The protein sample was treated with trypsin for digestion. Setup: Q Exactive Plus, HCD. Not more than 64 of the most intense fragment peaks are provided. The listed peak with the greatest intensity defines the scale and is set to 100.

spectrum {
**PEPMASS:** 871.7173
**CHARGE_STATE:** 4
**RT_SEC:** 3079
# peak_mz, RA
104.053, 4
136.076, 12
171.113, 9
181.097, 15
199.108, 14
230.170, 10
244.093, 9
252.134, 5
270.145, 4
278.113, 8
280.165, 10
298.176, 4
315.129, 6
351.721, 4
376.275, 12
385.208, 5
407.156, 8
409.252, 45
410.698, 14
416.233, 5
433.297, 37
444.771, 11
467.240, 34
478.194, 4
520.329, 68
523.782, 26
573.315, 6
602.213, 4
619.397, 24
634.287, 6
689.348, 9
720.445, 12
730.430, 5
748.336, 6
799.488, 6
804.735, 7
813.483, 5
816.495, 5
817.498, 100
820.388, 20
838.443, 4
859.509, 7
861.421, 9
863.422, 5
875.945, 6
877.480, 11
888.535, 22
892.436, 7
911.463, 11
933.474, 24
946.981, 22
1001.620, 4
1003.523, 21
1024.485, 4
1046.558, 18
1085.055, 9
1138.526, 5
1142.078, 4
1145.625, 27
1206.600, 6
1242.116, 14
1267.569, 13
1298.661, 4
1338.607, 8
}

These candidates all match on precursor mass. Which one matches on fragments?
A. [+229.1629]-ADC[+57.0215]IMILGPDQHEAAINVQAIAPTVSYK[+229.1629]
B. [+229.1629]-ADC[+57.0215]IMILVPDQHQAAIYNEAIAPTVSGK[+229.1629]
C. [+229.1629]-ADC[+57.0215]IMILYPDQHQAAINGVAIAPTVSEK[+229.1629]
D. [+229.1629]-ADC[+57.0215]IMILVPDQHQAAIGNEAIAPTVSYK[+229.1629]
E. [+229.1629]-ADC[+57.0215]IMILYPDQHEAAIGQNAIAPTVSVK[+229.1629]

Candidate B, [+229.1629]-ADC[+57.0215]IMILVPDQHQAAIYNEAIAPTVSGK[+229.1629].

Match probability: 99%
Peak annotations:
104.053: imm(M)
136.076: imm(Y)
171.113: int. PT-CO
181.097: int. PT-H2O
199.108: int. PT
230.170: whole tag
244.093: int. DQ
252.134: int. APT-H2O
270.145: int. APT
278.113: int. YN
280.165: int. PTV-H2O
298.176: int. PTV
315.129: int. NEA
351.721: y5-H2O++
376.275: y1
385.208: int. EAIA
407.156: int. YNE
409.252: y6++
416.233: b2
433.297: y2
444.771: y7++
478.194: int. YNEA
520.329: y3
619.397: y4
689.348: b4
720.445: y5
799.488: y6-H2O
817.498: y6
820.388: b5
875.945: b13++
888.535: y7
911.463: b14++
933.474: b6
946.981: b15++
1001.620: y8
1003.523: b16++
1046.558: b7
1085.055: b17++
1142.078: b18++
1145.625: b8
1206.600: b19++
1242.116: b20++
1298.661: b21++